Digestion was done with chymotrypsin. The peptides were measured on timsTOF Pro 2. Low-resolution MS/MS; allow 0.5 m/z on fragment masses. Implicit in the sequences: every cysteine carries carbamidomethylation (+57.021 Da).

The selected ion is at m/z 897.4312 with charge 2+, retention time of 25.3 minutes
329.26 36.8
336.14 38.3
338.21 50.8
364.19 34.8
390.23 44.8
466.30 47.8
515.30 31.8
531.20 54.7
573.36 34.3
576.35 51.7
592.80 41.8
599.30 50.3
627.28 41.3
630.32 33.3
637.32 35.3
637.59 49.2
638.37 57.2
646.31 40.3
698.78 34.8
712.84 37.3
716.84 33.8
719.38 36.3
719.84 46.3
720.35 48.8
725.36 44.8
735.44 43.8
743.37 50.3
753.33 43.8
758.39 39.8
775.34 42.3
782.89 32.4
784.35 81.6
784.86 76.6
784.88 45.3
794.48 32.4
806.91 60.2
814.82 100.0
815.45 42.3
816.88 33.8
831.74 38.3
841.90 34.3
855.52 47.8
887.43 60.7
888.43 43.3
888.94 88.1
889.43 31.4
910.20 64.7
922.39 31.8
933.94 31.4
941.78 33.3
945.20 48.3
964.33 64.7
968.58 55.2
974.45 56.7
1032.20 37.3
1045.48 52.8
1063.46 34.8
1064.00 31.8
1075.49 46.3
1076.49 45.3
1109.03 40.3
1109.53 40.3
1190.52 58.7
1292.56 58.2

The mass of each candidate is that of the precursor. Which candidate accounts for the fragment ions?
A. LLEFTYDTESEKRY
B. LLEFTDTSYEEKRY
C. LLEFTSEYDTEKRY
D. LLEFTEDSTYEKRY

The answer is B. The b and y ion matches total 7 for A, 11 for B, 8 for C and 9 for D.

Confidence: firm
Peak identities: {"338.21": "y2", "466.30": "y3", "646.31": "y10²⁺", "719.38": "b6", "784.35": "y12²⁺", "887.43": "y6", "974.45": "y7", "1075.49": "y8", "1190.52": "y9"}